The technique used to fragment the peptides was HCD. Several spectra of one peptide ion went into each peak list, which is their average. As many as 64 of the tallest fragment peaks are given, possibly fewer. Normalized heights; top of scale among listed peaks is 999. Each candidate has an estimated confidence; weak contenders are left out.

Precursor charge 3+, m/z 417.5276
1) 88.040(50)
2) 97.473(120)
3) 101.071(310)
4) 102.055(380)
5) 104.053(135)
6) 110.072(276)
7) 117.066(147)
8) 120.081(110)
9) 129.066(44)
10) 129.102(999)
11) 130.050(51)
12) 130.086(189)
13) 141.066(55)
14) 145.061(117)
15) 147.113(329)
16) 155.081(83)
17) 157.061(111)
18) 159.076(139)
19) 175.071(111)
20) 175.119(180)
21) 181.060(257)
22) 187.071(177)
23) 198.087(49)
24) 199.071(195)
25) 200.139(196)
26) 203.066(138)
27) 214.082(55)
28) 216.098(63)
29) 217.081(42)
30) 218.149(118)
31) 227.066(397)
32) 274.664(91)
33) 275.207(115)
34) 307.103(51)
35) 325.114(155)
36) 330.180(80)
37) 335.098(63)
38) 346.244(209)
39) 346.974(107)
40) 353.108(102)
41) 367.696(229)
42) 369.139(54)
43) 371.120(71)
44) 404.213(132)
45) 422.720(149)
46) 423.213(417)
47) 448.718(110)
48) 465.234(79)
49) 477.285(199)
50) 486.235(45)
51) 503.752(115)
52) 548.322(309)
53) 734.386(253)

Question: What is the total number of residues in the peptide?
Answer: Peptide length = 12 residues.

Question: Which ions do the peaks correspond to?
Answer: 88.040 (imm(D)), 101.071 (imm(Q)), 102.055 (a1), 104.053 (imm(M)), 117.066 (internal GS-28), 129.102 (y1-18), 130.086 (y1-17), 145.061 (internal GS), 147.113 (y1), 159.076 (internal GE-28), 187.071 (internal GE), 198.087 (internal SQ-18), 200.139 (internal AK), 216.098 (internal SQ), 217.081 (a2), 227.066 (b2-18), 274.664 (y5^2), 275.207 (y2), 330.180 (y6-18^2), 346.244 (y3), 367.696 (y7^2), 371.120 (b4-18), 422.720 (y8-18^2), 423.213 (y8-17^2), 477.285 (y4), 503.752 (y10^2), 548.322 (y5), 734.386 (y7)

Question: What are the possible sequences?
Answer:
* EDGSQGEAMAKK (99%)

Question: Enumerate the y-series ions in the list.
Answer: y1, y2, y3, y4, y5, y7 and y10.

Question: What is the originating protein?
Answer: Uncharacterized lipoprotein YceB (yceB, P0AB26), residues 157 to 168.

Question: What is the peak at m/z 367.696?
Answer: The ion at m/z 367.696 is y7^2, corresponding to the last 7 residues (GEAMAKK), charge 2+.